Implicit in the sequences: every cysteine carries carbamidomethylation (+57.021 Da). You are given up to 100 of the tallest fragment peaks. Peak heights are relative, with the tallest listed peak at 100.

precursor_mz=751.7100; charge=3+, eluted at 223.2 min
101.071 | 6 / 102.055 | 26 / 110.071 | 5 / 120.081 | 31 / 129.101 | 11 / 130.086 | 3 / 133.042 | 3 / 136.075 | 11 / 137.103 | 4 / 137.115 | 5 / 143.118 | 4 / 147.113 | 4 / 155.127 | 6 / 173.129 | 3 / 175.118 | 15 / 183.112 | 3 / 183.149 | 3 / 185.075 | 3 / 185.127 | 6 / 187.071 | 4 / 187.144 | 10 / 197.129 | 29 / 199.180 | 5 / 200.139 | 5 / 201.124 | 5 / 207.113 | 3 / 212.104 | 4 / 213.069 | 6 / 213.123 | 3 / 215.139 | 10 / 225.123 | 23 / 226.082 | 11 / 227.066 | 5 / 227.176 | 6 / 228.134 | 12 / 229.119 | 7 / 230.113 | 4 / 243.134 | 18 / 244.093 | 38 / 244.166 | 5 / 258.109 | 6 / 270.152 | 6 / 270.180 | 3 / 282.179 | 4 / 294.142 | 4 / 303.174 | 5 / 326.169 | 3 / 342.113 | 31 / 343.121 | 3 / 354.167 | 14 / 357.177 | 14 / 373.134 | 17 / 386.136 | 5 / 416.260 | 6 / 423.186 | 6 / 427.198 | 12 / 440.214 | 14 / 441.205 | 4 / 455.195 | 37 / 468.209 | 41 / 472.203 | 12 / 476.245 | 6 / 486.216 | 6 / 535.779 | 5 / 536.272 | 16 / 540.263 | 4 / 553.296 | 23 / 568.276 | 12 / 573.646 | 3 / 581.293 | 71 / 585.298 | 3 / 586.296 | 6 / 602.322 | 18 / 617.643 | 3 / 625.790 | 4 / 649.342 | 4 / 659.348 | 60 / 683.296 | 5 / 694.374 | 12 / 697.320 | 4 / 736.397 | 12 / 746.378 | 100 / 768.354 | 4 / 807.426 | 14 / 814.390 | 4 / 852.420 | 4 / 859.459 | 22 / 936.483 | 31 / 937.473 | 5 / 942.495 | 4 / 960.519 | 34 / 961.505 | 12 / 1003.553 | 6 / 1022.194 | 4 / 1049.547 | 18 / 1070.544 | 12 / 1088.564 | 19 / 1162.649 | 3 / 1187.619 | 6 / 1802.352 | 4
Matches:
1. [Gln->pyro-Glu]-QIENIIDQEVQTLSGGELQR	0.90
Modifications: cyclisation to pyroglutamate on the N-terminus | Error: -9.0 ppm | Bonds covered: 16 of 19 | Protein match: ATP-binding cassette sub-family E member 1 (ABCE1, P61221) | Protein's organism: Homo sapiens
What each peak is:
ion	m/z
immonium Q	101.071
immonium E	102.055
LS-CO internal	173.129
y1	175.118
LS-H2O internal	183.112
GE internal	187.071
TL-CO internal	187.144
a2	197.129
II-CO internal	199.180
NI-CO internal	200.139
LS internal	201.124
b2-H2O	207.113
QT-H2O internal	212.104
TL internal	215.139
b2	225.123
EN-H2O internal	226.082
II internal	227.176
NI internal	228.134
ID internal	229.119
QT internal	230.113
IE internal	243.134
EN internal	244.093
QE internal	258.109
y2	303.174
a3	326.169
b3	354.167
IEN internal	357.177
DQE internal	373.134
y3	416.260
a4	440.214
b4	468.209
DQEV internal	472.203
IDQE internal	486.216
y10-H2O++	535.779
y10-NH3++	536.272
a5	553.296
b5	581.293
y5-NH3	585.298
y5	602.322
y6	659.348
b6	694.374
y7	746.378
y8	859.459
b8	937.473
y9-H2O	942.495
y9	960.519
y10-H2O	1070.544
y10	1088.564
y11	1187.619

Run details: The sample under study is from Homo sapiens. Sample conditions: material: formalin-fixed paraffin-embedded tumor tissue; clinical group: diffuse large B-cell lymphoma; mixed: patient tumor and super-SILAC cell line standard; extract: tryptic peptides, strong anion exchange fractionation. Fragmentation was carried out by HCD.